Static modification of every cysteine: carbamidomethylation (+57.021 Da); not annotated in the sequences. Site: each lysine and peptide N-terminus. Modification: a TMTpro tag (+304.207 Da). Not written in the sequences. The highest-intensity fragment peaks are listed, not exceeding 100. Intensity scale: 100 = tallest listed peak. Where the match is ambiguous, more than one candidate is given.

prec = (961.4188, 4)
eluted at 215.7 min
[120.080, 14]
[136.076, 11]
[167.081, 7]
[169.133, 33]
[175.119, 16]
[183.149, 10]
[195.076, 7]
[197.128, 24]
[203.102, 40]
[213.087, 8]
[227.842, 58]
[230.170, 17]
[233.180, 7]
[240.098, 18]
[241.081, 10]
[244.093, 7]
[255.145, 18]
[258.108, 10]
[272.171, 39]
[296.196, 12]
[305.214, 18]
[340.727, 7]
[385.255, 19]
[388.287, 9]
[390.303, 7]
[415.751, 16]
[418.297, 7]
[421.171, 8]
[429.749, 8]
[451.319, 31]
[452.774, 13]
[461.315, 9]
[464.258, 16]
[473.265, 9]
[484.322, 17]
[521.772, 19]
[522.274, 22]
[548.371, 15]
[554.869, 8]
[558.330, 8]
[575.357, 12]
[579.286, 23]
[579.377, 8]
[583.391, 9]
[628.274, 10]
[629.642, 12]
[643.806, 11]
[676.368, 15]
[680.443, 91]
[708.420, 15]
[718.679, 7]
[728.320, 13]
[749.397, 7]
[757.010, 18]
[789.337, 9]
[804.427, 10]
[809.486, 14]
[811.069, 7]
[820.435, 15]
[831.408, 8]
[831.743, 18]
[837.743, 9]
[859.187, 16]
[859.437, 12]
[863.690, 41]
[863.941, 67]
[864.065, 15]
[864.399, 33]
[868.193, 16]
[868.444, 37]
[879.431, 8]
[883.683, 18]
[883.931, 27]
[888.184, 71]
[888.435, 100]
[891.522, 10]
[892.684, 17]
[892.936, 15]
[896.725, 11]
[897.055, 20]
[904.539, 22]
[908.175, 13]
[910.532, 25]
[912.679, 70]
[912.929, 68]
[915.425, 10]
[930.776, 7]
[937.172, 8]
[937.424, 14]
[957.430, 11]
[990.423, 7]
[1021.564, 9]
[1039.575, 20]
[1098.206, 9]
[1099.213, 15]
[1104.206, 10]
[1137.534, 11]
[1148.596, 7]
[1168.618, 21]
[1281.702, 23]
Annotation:
175.119	y1
272.171	y2
385.255	y3
484.322	y4
583.391	y5
680.443	y6
340.727	y6 2+
809.486	y7
910.532	y8
1039.575	y9
1168.618	y10
1281.702	y11
461.315	b1
575.357	b2
429.749	b4 2+
628.274	b7 2+
255.145	y2-NH3
1021.564	y9-H2O
1137.534	y16-H2O 2+
558.330	b2-NH3
464.258	b5-H3PO4 2+
521.772	b6-H3PO4 2+
579.286	b7-H3PO4 2+
643.806	b8-H3PO4 2+
296.196	PVV internal
305.214	whole tag
522.274	b6-H3PO4 2+ iso1
Peptide call: RNPWS[Phospho]DDES[Phospho]KS[Phospho]ES[Phospho]DLEETEPVVIPR
Reliability: almost certain, 98%
PTMs: phosphorylation on S5, phosphorylation on S9, phosphorylation on S11 and phosphorylation on S13; Molecular formula: C139[13C]14H246N36[15N]4O66P4; Monoisotopic mass: 3841.6424 Da; Precursor error: +1.0 ppm; Explained intensity: 27%; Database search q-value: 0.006; Source protein: DNA topoisomerase 2-beta (TOP2B, Q02880); Position in protein: 1332-1356; Organism: Homo sapiens; Observed mass: 3841.646 Da; Residues the ladder does not order: P3-W4, S5-D7, E8-D14

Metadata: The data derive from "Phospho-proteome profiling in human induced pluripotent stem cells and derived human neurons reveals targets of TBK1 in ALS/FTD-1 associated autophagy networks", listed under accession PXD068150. Sample source (organism): Homo sapiens. Experimental condition: method: TMTpro 18-plex, Orbitrap HCD MS2. Digestion protease: trypsin. Dissociation method: HCD.